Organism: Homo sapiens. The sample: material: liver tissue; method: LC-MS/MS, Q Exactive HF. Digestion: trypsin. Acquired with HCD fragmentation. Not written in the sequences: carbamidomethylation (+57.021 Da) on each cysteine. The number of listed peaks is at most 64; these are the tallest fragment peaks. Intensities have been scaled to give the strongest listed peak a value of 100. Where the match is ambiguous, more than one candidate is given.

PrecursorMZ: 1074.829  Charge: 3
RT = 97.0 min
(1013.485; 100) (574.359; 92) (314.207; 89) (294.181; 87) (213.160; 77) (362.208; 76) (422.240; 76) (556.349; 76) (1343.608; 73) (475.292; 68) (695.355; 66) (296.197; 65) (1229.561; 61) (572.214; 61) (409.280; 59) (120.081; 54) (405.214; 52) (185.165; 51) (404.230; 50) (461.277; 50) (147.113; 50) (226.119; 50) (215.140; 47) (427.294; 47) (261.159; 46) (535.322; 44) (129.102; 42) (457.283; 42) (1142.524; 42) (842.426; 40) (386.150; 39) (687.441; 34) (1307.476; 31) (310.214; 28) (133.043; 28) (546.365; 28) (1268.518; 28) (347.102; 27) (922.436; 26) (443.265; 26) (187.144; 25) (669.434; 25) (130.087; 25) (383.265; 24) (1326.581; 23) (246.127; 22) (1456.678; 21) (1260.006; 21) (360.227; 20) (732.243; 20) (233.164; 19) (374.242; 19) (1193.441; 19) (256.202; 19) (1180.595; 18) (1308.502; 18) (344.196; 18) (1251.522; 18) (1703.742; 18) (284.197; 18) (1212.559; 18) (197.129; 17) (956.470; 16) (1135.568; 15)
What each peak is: 147.113: y1, 294.181: y2, 422.240: y3, 535.322: y4, 695.355: y5, 842.426: y6, 956.470: y7, 1013.485: y8, 1142.524: y9, 1229.561: y10, 1343.608: y11, 1456.678: y12, 1703.742: y14, 1268.518: y21(2+), 213.160: b2, 314.207: b3, 427.294: b4, 574.359: b5, 687.441: b6, 129.102: y1-18, 130.087: y1-17, 404.230: y3-18, 405.214: y3-17, 1326.581: y11-17, 1260.006: y21-17(2+), 296.197: b3-18, 409.280: b4-18, 556.349: b5-18, 669.434: b6-18, 185.165: a2, 546.365: a5, 187.144: int. IT-28, 197.129: int. IT-18, 215.140: int. IT, 226.119: int. PQ, 233.164: int. LF-28, 261.159: int. LF, 344.196: int. TLF-18, 347.102: int. CGE, 362.208: int. TLF, 374.242: int. LFL, 386.150: int. PQC, 475.292: int. ITLF, 572.214: int. PQCGE, 732.243: int. PQCGEC, 120.081: immonium F, 133.043: immonium C(cam)
Best hit: VITLFLPQCGECTSCLNSEGNFCIQFK (prob. 0.99)
PTMs: only the fixed ones; Molecular formula: C139H216N36O44S4; Calculated mass: 3221.4654 Da; Backbone bonds with an ion: 18 of 26; Taxon: Homo sapiens; Observed mass: 3221.465 Da; Order taken from the database: V1-I2, P7-T13, S14-C15